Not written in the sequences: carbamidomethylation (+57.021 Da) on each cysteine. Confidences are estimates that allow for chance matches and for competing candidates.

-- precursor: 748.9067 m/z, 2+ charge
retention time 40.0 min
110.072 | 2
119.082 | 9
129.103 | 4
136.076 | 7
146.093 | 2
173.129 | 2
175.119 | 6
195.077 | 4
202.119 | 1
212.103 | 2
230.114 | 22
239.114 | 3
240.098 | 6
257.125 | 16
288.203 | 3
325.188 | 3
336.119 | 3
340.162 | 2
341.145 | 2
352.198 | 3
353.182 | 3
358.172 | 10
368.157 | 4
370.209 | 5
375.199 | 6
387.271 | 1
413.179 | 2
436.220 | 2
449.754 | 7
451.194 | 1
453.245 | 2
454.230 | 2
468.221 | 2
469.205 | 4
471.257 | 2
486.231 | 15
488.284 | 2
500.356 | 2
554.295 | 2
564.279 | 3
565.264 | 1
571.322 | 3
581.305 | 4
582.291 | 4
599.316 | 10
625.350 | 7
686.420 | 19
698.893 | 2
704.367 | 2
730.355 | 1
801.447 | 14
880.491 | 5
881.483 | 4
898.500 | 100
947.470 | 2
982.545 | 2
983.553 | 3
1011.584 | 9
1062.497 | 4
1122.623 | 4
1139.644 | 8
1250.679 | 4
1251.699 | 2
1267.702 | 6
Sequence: TQQQLPN(+0.98)GELVLR
Conf.: very strong, 99%
Close rivals: -
PTMs: deamidation on N7
Precursor error: -0.4 ppm
Explained intensity: 77%
Bonds covered: 10 of 12
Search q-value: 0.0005
From protein: Acyl-CoA thioester hydrolase YciA (yciA, A0A6L9JM09)
Position in protein: 2-14
Protein's organism: Photorhabdus laumondii
Order not shown by the fragments: T1-Q2, G8-E9
Interpreted peaks:
* 898.50 = y8
* 230.11 = b2
* 686.42 = y6
* 257.13 = int QQ
* 486.23 = b4
* 801.45 = y7
* 358.17 = b3
* 599.32 = b5
* 1011.58 = y9
* 1139.64 = y10
* 449.75 = y8^2
* 625.35 = y11-H2O^2
* 1267.70 = y11
* 175.12 = y1
* 370.21 = int QQL
* 880.49 = y8-H2O
* 469.21 = b4-NH3
* 581.31 = b5-H2O
* 1250.68 = y11-NH3
* 582.29 = b5-NH3
* 881.48 = y8-H2O iso1
* 1122.62 = y10-NH3
* 288.20 = y2
* 571.32 = a5
* 500.36 = y4
* 212.10 = b2-H2O
* 454.23 = int QLPN(+0.98)
* 340.16 = b3-H2O
* 341.15 = b3-NH3
* 1251.70 = y11-NH3 iso1
* 468.22 = b4-H2O
* 202.12 = a2
* 387.27 = y3

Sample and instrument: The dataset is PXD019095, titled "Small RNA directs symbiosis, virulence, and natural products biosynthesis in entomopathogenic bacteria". Species of origin: Photorhabdus laumondii. Enzyme used for proteolysis: trypsin. MS used: Q Exactive.